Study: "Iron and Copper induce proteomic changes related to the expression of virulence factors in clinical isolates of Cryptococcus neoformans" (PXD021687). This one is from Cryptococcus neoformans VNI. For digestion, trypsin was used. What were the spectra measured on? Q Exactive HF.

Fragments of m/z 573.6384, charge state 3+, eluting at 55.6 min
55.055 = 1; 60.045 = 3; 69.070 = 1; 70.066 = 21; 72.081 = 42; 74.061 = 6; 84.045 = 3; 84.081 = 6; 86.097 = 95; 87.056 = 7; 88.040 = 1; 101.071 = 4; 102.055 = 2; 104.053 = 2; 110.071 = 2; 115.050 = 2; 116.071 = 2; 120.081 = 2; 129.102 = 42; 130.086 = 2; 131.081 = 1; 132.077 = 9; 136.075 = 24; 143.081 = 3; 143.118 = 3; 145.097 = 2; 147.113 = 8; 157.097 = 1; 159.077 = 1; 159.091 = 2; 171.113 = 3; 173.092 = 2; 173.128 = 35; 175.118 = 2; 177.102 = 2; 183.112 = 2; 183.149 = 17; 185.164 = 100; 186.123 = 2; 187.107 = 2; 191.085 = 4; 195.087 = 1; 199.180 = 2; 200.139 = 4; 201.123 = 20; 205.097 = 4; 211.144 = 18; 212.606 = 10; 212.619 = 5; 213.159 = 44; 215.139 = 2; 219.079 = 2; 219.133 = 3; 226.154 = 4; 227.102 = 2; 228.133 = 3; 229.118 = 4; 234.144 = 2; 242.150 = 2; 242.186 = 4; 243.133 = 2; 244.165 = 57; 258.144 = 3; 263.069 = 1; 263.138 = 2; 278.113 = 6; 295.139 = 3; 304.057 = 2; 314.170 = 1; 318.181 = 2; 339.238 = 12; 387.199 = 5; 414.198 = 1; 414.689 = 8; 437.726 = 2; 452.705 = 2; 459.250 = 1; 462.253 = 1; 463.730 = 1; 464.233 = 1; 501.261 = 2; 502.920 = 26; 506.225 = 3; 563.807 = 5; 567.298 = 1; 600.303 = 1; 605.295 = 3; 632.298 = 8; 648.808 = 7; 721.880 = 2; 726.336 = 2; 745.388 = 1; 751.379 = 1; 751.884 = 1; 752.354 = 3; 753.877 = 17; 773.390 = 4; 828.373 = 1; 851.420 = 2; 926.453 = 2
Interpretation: LVPIKPESSYVM[+15.9949]DPK (confidence 0.90)
Modified residues: oxidation on M12 | Calculated monoisotopic mass: 1717.8961 Da | Intensity explained: 70% | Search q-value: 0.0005 | Protein: Glutamate decarboxylase (CNAG_05260, J9VJW5) | Location: 199-213 | Organism: Cryptococcus neoformans | Observed mass: 1717.893 Da
Peak assignments:
y1+: 147.11
y1++: 74.06
y2+: 244.17
y4+: 506.23
y5+: 605.30
y11++: 648.81
y13++: 753.88
y13+++: 502.92
b2+: 213.16
y1-H2O+: 129.10
y1-NH3+: 130.09
y2-H2O+: 226.15
y13-CH4SO++: 721.88
a2+: 185.16
int(PI-CO): 183.15
int(PI): 211.14
int(PE): 227.10
int(IK): 242.19
int(M[+15.9949]D): 263.07
int(YV): 263.14
int(PIK): 339.24
imm S: 60.05
imm P: 70.07
imm V: 72.08
imm E-H2O: 84.05
imm K-NH3: 84.08
imm L/I: 86.10
imm D: 88.04
imm E: 102.06
imm M: 104.05
imm Y: 136.08